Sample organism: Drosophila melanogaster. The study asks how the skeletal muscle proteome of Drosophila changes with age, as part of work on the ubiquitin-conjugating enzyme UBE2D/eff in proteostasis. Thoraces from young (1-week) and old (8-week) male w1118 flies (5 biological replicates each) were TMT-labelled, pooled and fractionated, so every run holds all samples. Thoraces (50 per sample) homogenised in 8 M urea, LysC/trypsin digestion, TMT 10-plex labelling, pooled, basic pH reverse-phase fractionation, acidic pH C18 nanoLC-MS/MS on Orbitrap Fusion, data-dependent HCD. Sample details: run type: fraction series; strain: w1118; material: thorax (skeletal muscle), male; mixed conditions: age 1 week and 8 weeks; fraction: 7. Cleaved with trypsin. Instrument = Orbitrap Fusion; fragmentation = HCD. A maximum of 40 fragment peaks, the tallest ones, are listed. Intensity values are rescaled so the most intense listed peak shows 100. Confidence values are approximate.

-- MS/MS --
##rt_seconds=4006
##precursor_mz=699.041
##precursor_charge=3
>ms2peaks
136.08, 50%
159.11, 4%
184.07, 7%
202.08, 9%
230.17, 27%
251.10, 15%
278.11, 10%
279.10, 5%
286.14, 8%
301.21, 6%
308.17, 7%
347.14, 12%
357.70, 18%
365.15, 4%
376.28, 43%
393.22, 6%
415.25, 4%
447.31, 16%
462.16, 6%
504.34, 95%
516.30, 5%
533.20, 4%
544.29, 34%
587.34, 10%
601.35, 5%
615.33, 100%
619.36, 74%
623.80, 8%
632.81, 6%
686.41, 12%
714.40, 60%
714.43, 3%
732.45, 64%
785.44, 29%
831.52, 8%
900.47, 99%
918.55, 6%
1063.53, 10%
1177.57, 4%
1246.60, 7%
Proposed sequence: [+229.1629]-AGGEAVADYNSVIDGAK[+229.1629] - 99%
Theoretical neutral mass: 2094.0999 Da
Share of listed intensity explained: 93%
Source protein: Peroxisomal multifunctional enzyme type 2 (Mfe2, Q9VXJ0)
Protein positions: 68-84
Taxon: Drosophila melanogaster
Neutral mass: 2094.101 Da
Order not shown by the fragments: none
Interpreted peaks:
136.08,imm(Y)
184.07,int NS-H2O
202.08,int NS
230.17,cleaved tag
251.10,int DY-CO
278.11,int YN
279.10,int DY
286.14,int VAD
301.21,b1
347.14,int YNS-H2O
365.15,int YNS
376.28,y1
415.25,b3
447.31,y2
504.34,y3
516.30,a4
544.29,b4
587.34,a5
601.35,y4-H2O
615.33,b5
619.36,y4
686.41,a6
714.40,b6
714.43,y5-H2O
732.45,y5
785.44,b7
831.52,y6
900.47,b8
918.55,y7
1063.53,b9
1177.57,b10
1246.60,b11-H2O